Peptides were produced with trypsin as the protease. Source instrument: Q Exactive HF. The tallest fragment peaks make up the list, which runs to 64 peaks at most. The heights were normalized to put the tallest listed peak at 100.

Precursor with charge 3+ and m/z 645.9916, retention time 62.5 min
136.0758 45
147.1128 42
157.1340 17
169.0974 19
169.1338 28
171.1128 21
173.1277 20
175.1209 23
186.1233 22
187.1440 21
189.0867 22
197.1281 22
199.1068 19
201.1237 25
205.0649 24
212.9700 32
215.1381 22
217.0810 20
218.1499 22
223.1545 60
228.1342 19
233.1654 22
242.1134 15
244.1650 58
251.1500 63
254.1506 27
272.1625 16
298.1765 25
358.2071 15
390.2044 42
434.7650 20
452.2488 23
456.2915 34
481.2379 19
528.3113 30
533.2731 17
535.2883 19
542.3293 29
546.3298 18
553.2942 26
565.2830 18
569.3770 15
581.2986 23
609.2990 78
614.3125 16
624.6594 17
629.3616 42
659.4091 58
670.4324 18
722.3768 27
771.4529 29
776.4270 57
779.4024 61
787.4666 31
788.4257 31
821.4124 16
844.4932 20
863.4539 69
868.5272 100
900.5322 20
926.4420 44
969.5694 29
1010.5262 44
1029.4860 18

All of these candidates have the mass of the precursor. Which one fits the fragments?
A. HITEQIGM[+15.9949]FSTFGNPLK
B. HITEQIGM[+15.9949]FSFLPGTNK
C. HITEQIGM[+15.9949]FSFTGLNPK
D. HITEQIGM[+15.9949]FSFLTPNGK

C
Matched b and y ions stand at 12 for A, 12 for B, 15 for C and 12 for D.

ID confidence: firm, 99%
Identified fragments:
* 147.11 = y1
* 223.15 = a2
* 244.17 = y2
* 251.15 = b2
* 358.21 = y3
* 390.20 = b7 2+
* 481.24 = b4
* 528.31 = y5
* 581.30 = a5
* 609.30 = b5
* 624.66 = precursor-CH4SO 3+
* 629.36 = y6
* 722.38 = b6
* 776.43 = y7
* 779.40 = b7
* 863.45 = y8
* 926.44 = b8
* 1010.53 = y9